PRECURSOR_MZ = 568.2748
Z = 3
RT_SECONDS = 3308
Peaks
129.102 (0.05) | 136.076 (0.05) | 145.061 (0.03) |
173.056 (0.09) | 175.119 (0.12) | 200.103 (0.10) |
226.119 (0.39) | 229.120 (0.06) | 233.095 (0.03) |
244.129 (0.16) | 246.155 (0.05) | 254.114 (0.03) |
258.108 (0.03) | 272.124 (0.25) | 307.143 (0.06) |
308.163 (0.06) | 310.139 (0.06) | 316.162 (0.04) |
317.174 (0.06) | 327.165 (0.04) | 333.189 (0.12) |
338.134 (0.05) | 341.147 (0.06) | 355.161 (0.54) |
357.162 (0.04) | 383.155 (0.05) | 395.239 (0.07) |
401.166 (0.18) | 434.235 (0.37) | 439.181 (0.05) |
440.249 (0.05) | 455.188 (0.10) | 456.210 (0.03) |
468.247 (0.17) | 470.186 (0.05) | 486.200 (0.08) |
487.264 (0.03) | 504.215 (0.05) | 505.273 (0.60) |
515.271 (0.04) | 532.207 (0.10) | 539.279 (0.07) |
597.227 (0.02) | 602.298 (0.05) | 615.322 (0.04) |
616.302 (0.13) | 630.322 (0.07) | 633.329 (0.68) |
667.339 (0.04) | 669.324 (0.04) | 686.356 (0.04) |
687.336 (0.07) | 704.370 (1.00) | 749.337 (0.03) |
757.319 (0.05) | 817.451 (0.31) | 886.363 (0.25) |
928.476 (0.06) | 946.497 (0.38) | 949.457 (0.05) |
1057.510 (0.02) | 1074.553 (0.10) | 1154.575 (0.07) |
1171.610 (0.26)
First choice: DGVEMPQEIAQATSAR
Match probability: 0.99
Monoisotopic mass: 1701.7992 Da; Share of listed intensity explained: 87%; Bond coverage: 14 of 15; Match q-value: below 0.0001; Species: Sordaria macrospora; Precursor neutral mass: 1701.803 Da
Labelled peaks:
704.370	y7
633.329	y6
505.273	y5
355.161	int(PQE)
226.119	int(PQ)
946.497	y9
434.235	y4
817.451	y8
1171.610	y11
272.124	b3
886.363	b8
401.166	b4
468.247	int(PQEI)
244.129	a3
616.302	y6-17
175.119	y1
333.189	y3
200.103	int(AQ)
1074.553	y10
532.207	b5
173.056	b2
486.200	int(EMPQ)
687.336	y7-17
1154.575	y11-17
539.279	int(PQEIA)
928.476	y9-18
229.120	int(VE)
308.163	y6-18(2+)
383.155	b4-18
504.215	a5
246.155	y2
757.319	b7
357.162	int(MPQ)
667.339	int(PQEIAQ)
686.356	y7-18
615.322	y6-18
316.162	y3-17
258.108	int(QE)
254.114	b3-18
145.061	a2
487.264	y5-18

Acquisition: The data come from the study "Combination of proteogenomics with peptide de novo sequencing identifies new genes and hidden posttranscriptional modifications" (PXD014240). The biological material was derived from Sordaria macrospora. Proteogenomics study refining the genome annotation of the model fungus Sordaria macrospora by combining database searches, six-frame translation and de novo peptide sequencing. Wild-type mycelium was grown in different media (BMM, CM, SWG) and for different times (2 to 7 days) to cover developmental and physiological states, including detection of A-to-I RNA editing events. Sample conditions: strain: R19027 (wild type); genotype: wild type; genome: PRJNA391581; material: mycelium; time: 7 days; medium: BMM liquid medium; method: trypsin digestion, pH 8. The peptides come from proteins digested with trypsin.